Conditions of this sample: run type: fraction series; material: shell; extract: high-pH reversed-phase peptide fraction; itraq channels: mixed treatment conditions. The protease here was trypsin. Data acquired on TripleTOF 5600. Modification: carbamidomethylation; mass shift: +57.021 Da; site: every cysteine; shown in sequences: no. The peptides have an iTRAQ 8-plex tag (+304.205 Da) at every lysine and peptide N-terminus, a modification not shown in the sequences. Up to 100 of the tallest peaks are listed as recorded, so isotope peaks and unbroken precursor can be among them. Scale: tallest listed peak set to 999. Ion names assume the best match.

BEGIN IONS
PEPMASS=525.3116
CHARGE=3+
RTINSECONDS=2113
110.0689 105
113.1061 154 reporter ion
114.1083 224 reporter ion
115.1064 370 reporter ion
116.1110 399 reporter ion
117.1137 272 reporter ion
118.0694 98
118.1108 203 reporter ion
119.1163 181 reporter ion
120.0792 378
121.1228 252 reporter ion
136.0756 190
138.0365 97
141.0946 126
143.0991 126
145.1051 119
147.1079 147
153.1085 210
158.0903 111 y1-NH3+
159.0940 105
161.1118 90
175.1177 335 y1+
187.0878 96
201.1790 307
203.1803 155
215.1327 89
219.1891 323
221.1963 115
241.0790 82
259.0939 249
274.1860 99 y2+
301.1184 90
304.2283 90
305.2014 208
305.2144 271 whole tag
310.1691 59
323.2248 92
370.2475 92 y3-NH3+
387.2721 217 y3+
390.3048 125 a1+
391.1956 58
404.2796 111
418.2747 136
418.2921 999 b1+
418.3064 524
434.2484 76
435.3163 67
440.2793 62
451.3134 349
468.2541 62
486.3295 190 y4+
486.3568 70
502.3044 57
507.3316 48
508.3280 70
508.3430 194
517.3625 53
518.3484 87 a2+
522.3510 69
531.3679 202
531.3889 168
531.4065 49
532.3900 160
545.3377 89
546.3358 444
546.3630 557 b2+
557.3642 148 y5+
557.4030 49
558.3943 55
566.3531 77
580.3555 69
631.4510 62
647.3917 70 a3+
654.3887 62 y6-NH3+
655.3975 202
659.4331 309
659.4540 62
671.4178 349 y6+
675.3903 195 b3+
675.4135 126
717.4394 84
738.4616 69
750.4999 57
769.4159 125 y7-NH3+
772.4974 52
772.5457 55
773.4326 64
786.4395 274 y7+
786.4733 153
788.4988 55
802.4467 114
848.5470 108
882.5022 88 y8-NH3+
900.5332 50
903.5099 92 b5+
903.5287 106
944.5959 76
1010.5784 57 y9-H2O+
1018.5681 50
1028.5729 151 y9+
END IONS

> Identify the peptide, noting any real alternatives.
1) LQELN(+0.98)NAVLVR	99%

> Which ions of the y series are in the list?
y1, y2, y3, y4, y5, y6, y7 and y9.

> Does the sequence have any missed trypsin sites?
None present.

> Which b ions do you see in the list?
b1, b2, b3 and b5.

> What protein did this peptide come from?
E1 ubiquitin-activating enzyme (Ahy_A07g032472, A0A445C6Y4), residues 264 to 274.